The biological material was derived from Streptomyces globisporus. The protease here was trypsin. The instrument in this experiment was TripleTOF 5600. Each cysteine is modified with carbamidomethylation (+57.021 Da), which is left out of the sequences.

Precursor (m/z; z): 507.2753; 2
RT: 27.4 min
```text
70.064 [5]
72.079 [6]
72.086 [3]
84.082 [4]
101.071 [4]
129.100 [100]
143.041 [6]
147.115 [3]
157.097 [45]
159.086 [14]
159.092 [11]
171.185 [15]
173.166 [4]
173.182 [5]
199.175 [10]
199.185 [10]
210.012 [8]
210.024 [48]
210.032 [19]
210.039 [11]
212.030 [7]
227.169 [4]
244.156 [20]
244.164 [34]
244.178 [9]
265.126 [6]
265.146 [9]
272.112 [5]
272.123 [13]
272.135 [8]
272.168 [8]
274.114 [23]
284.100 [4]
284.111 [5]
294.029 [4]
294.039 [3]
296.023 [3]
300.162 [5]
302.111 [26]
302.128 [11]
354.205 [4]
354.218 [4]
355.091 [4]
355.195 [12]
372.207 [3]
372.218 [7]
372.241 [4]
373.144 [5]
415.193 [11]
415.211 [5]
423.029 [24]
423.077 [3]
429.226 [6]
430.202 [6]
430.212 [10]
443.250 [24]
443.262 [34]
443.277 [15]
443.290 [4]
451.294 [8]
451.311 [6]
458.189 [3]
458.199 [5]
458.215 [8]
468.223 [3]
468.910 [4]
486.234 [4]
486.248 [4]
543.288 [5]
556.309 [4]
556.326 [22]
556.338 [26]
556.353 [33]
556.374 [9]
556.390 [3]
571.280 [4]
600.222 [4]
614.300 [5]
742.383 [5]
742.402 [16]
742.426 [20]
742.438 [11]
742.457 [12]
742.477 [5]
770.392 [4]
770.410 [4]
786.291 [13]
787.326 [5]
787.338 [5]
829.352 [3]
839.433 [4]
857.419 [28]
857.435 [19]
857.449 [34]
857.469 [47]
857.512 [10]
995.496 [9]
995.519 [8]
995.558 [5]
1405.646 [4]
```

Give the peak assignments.
147.115 (y1 +K), 244.164 (y2 +P), 372.218 (y3 +Q), 443.262 (y4 +A), 556.338 (y5 +I), 742.426 (y6 +W), 857.449 (y7 +D), 429.226 (y7(2+)), 157.097 (b2 +GV), 272.123 (b3 +D), 458.199 (b4 +W), 571.280 (b5 +I), 770.392 (b7 +AQ), 355.195 (y3-17), 839.433 (y7-18), 129.100 (a2), 543.288 (a5), 742.383 (a7), 415.193 (internal DWI), 486.234 (internal DWIA), 70.064 (immonium P), 72.079 (immonium V), 101.071 (immonium Q), 159.092 (immonium W)

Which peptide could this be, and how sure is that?
1. GVDWIAQPK [0.99]

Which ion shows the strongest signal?
The identity of the m/z 129.100 peak is a2: the first 2 residues (GV), charge 1+, minus CO.

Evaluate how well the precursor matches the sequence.
Since the calculated m/z is 507.2744, the error works out to +1.8 ppm.